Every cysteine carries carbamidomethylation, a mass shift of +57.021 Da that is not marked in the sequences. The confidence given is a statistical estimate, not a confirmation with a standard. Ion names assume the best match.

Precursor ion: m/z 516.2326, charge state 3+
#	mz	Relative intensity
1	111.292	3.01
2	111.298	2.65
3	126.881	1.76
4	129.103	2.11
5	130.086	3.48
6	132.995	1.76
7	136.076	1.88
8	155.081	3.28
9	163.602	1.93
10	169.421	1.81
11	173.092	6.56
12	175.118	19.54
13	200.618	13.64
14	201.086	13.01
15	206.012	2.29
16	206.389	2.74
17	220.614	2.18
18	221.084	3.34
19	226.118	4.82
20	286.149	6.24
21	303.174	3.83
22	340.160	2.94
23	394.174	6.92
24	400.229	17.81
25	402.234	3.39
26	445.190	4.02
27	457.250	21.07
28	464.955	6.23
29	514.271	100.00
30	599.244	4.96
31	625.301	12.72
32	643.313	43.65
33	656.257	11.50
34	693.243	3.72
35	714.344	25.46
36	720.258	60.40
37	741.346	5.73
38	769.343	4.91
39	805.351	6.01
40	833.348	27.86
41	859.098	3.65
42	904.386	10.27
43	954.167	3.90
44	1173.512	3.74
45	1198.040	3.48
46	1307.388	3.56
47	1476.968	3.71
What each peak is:
| m/z | ion |
|---|---|
| 155.08 | int GP |
| 173.09 | int AE-CO |
| 175.12 | y1 |
| 200.62 | y3^2 |
| 201.09 | int AE |
| 220.61 | y4-NH3^2 |
| 226.12 | int PQ |
| 286.15 | b2 |
| 303.17 | y2 |
| 340.16 | int GGPQ |
| 400.23 | y3 |
| 457.25 | y4 |
| 514.27 | y5 |
| 625.30 | y6-H2O |
| 643.31 | y6 |
| 656.26 | b6-CH4SO |
| 714.34 | y7 |
| 720.26 | b6 |
| 769.34 | b7-CH4SO |
| 805.35 | a7 |
| 833.35 | b7 |
| 904.39 | b8 |
Likeliest peptide: REM[Oxidation]DDGLAEGGPQR
How sure: very high
Lower-ranked matches: none
Theoretical neutral mass: 1545.6842 Da
Mass error: -5.3 ppm
Intensity explained: 83%
Bond coverage: 9 of 13
Precursor neutral mass: 1545.676 Da
Residues whose order the peaks leave open: R1-E2, M3-G6

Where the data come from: Organism(s): Homo sapiens. Proteolysis: trypsin. Acquired with HCD fragmentation.